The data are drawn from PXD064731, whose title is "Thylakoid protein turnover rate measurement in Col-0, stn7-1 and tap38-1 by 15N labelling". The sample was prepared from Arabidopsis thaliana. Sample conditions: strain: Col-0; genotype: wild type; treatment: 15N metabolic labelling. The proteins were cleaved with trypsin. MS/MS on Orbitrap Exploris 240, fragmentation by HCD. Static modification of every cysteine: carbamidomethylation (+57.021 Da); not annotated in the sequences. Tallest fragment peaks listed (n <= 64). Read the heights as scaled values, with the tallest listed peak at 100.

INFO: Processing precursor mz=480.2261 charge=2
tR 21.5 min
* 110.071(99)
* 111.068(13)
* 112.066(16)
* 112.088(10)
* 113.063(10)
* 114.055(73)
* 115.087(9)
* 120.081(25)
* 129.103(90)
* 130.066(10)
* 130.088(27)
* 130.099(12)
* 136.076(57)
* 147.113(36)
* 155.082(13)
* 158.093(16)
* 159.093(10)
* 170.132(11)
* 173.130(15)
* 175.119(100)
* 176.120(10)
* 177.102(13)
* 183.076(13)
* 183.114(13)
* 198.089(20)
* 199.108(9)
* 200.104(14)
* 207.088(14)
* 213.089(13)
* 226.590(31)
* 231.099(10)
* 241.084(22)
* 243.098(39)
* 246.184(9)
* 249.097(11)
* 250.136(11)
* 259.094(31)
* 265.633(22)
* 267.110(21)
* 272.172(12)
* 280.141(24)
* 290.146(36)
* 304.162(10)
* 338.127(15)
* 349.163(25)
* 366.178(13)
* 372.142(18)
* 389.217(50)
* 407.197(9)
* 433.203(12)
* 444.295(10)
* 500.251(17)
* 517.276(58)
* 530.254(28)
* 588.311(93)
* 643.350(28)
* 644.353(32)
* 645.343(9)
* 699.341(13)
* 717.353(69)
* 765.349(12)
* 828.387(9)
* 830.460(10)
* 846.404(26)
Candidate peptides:
* (ac)-AEEAQVDR - near certain
PTMs: acetylation on the N-terminus
Elemental formula: C38H62N12O17
Calculated mass: 958.4356 Da
Share of listed intensity explained: 40%
Observed mass: 958.438 Da
Order not shown by the fragments: none
Peak annotations:
* 110.071(99) (n/a)
* 111.068(13) (n/a)
* 112.066(16) (n/a)
* 112.088(10) (Imm-R-NH3)
* 113.063(10) (n/a)
* 114.055(73) (b1)
* 115.087(9) (n/a)
* 120.081(25) (n/a)
* 129.103(90) (n/a)
* 130.066(10) (n/a)
* 130.088(27) (n/a)
* 130.099(12) (n/a)
* 136.076(57) (n/a)
* 147.113(36) (n/a)
* 155.082(13) (n/a)
* 158.093(16) (y1-NH3)
* 159.093(10) (n/a)
* 170.132(11) (n/a)
* 173.130(15) (n/a)
* 175.119(100) (y1)
* 176.120(10) (y1 iso1)
* 177.102(13) (n/a)
* 183.076(13) (n/a)
* 183.114(13) (n/a)
* 198.089(20) (n/a)
* 199.108(9) (n/a)
* 200.104(14) (n/a)
* 207.088(14) (n/a)
* 213.089(13) (n/a)
* 226.590(31) (n/a)
* 231.099(10) (n/a)
* 241.084(22) (n/a)
* 243.098(39) (b2)
* 246.184(9) (n/a)
* 249.097(11) (n/a)
* 250.136(11) (y4-H2O++)
* 259.094(31) (n/a)
* 265.633(22) (n/a)
* 267.110(21) (n/a)
* 272.172(12) (n/a)
* 280.141(24) (n/a)
* 290.146(36) (y2)
* 304.162(10) (n/a)
* 338.127(15) (n/a)
* 349.163(25) (n/a)
* 366.178(13) (n/a)
* 372.142(18) (b3)
* 389.217(50) (y3)
* 407.197(9) (n/a)
* 433.203(12) (n/a)
* 444.295(10) (n/a)
* 500.251(17) (y4-NH3)
* 517.276(58) (y4)
* 530.254(28) (n/a)
* 588.311(93) (y5)
* 643.350(28) (n/a)
* 644.353(32) (n/a)
* 645.343(9) (n/a)
* 699.341(13) (y6-H2O)
* 717.353(69) (y6)
* 765.349(12) (n/a)
* 828.387(9) (y7-H2O)
* 830.460(10) (n/a)
* 846.404(26) (y7)